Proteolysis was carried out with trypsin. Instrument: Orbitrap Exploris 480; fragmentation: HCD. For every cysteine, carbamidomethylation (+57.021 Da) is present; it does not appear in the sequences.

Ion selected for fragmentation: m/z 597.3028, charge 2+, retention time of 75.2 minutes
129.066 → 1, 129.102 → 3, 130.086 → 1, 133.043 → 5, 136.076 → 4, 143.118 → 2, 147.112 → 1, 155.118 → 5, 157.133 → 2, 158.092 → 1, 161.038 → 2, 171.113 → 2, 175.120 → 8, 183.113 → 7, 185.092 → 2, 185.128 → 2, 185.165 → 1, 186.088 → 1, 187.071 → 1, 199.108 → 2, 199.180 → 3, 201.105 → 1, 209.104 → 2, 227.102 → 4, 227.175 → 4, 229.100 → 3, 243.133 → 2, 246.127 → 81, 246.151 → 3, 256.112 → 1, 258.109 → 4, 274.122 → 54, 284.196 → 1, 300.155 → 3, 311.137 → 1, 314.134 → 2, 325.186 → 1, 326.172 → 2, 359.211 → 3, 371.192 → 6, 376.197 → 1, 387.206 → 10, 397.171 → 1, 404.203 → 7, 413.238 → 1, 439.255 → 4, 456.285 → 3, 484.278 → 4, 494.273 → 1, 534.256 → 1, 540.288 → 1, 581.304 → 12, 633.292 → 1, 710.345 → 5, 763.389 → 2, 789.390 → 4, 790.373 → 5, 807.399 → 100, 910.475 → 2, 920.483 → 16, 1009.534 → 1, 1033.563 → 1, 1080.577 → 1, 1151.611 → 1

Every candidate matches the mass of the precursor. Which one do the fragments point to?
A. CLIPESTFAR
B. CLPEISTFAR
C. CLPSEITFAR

Chosen: A (CLIPESTFAR). Match counts for b and y ions: 10 for A, 6 for B and 5 for C.

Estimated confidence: 99%
Annotation:
| m/z | ion |
|---|---|
| 133.043 | a1 |
| 158.092 | y1-NH3 |
| 175.120 | y1 |
| 199.108 | int. PE-CO |
| 199.180 | int. LI-CO |
| 227.102 | int. PE |
| 227.175 | int. LI |
| 246.127 | a2 |
| 256.112 | b2-H2O |
| 274.122 | b2 |
| 314.134 | int. PES |
| 359.211 | a3 |
| 376.197 | y3-NH3 |
| 387.206 | b3 |
| 404.203 | y7^2+ |
| 494.273 | y4 |
| 581.304 | y5 |
| 633.292 | int. PESTFA |
| 710.345 | y6 |
| 789.390 | y7-H2O |
| 790.373 | y7-NH3 |
| 807.399 | y7 |
| 920.483 | y8 |
| 1033.563 | y9 |